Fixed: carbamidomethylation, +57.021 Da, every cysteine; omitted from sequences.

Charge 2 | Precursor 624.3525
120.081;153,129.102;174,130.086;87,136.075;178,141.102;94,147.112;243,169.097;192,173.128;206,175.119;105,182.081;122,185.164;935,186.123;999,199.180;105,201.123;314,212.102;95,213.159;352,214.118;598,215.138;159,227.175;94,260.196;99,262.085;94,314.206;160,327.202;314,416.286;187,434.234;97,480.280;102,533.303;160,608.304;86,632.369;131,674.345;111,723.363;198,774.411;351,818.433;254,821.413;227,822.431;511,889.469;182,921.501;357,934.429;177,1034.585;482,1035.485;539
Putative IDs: {"NVLVVNESFVK": "very strong"}
Calculated mass: 1246.6921 Da | Matched intensity: 42% | Bonds covered: 6 of 10 | Residues whose order the peaks leave open: N1-V2, N6-E7, S8-V10
Marked peaks:
y1	147.112
y4	480.280
y6	723.363
y7	822.431
y8	921.501
y9	1034.585
b2	214.118
b3	327.202
y1-18	129.102
y1-17	130.086
a2	186.123
immonium F	120.081
Probable second peptide in the scan: VITCGWDGVIK (2+, m/z 624.33): b2 213.159, y2 260.196, b3 314.206, y4 416.286, y7 774.411, y9 1035.485

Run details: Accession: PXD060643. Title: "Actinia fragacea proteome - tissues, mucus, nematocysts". The biological source of the sample is Actinia fragacea. The peptides come from proteins digested with trypsin. Acquisition was done on Q Exactive HF.